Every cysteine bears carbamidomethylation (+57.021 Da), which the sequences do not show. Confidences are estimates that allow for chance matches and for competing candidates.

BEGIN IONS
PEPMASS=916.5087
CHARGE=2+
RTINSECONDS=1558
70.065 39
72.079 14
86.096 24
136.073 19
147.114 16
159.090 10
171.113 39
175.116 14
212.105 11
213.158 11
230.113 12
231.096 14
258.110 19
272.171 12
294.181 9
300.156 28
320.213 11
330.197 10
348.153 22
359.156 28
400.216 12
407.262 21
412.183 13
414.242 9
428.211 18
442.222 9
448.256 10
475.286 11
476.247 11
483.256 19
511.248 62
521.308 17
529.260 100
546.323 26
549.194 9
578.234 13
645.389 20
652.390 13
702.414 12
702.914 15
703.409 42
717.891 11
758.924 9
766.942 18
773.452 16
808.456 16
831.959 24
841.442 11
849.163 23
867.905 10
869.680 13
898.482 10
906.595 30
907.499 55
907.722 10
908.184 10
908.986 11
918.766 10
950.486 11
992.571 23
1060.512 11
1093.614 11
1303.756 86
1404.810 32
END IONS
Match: VAEQTPLTALYVANLTK
Estimated probability: 99%
Cleavages seen: 11 of 16
Explained peaks:
147.114,y1
475.286,y4
546.323,y5
645.389,y6
808.456,y7
992.571,y9
1093.614,y10
1303.756,y12
652.390,y12++
1404.810,y13
702.914,y13++
766.942,y14++
171.113,b2
300.156,b3
428.211,b4
529.260,b5
511.248,b5-H2O
400.216,a4
907.499,prec-H2O++
212.105,QT-H2O internal
230.113,QT internal
258.110,EQ internal
359.156,EQT internal
70.065,immonium P
72.079,immonium V
86.096,immonium L/I
136.073,immonium Y

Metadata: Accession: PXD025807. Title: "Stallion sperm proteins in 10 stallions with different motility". Source species: Equus caballus. The sample: material: spermatozoa; method: reversed-phase UHPLC, positive ESI, Q-TOF, auto MS/MS, label-free. Protease for the digest: trypsin. MS2 fragmentation method: CID.